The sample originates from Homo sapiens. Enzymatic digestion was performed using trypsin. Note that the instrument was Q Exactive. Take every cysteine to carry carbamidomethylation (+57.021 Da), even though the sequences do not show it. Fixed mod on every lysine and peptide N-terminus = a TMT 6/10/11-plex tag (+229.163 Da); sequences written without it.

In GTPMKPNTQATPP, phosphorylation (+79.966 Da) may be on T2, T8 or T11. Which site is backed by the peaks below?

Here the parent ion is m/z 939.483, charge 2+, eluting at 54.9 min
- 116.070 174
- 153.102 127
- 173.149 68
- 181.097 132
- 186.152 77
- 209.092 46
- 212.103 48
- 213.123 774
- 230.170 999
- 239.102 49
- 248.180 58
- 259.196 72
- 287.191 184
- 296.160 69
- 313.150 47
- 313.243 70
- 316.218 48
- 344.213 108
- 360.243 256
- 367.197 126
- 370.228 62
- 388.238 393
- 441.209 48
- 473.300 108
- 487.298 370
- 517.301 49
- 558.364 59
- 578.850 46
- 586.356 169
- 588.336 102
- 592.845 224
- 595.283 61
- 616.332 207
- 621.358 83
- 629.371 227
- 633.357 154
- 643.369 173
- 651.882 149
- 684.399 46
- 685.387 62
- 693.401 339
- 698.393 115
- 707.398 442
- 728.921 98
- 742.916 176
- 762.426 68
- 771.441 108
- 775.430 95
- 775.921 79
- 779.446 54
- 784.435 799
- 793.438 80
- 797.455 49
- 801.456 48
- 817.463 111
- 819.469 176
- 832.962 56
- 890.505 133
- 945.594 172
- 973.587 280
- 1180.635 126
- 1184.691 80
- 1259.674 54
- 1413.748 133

So it is T11: GTPMKPNTQAT(ph)PP. Supporting ion data: b8²⁺ at 643.369, b9²⁺ at 707.398 and b10²⁺ at 742.916. Fit: T11, not T8. Evidence: b2 at 388.238, b9²⁺ at 707.398 and b5 at 973.587. Fits T11. Does not fit T2.

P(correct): 99%
Peak assignments:
116.070  y1
212.103  internal PN
213.123  y2
230.170  cleaved tag
259.196  a1
287.191  b1
296.160  y3-H3PO4
313.150  internal PNT
360.243  a2
367.197  y4-H3PO4
370.228  b2-H2O
388.238  b2
441.209  internal PNTQ
586.356  internal PMK
588.336  a4
592.845  b7²⁺
616.332  b4
643.369  b8²⁺
698.393  b9-H2O²⁺
707.398  b9²⁺
742.916  b10²⁺
784.435  b11-H3PO4²⁺
797.455  internal PMKPN
832.962  b12-H3PO4²⁺
945.594  a5
973.587  b5
1184.691  b7